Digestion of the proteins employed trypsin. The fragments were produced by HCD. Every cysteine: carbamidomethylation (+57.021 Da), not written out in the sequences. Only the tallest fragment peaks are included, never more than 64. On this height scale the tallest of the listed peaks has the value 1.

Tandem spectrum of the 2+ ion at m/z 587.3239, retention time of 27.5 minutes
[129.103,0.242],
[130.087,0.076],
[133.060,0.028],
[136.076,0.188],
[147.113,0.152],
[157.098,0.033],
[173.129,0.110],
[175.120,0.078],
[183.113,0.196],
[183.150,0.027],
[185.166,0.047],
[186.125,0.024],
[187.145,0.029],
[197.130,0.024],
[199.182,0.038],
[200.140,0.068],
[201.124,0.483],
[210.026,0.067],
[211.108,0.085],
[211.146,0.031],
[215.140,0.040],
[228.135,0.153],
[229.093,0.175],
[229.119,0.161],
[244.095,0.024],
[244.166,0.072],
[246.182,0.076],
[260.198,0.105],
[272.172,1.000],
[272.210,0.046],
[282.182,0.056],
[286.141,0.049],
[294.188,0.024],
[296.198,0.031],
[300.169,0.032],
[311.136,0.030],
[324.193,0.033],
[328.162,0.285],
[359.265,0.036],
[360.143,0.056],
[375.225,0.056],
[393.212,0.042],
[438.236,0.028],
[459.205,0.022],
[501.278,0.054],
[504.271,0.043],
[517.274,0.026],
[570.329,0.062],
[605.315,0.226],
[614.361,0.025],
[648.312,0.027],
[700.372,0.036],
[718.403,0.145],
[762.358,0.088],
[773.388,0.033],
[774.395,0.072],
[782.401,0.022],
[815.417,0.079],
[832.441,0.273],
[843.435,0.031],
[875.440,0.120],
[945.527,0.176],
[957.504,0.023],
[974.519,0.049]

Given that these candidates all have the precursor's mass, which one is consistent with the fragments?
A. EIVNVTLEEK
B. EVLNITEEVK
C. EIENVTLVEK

B, peptide EVLNITEEVK. Series b and y, matched ions: 3 for A, 9 for B and 2 for C.

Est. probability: 99%
Fragment assignments:
y1	147.113
y2	246.182
y3	375.225
y4	504.271
y5	605.315
y6	718.403
y7	832.441
y8	945.527
b2	229.119
y1-H2O	129.103
y1-NH3	130.087
y7-NH3	815.417
b2-H2O	211.108
b3-H2O	324.193
b4-H2O	438.236
b7-NH3	782.401
a2	201.124
TEE internal	360.143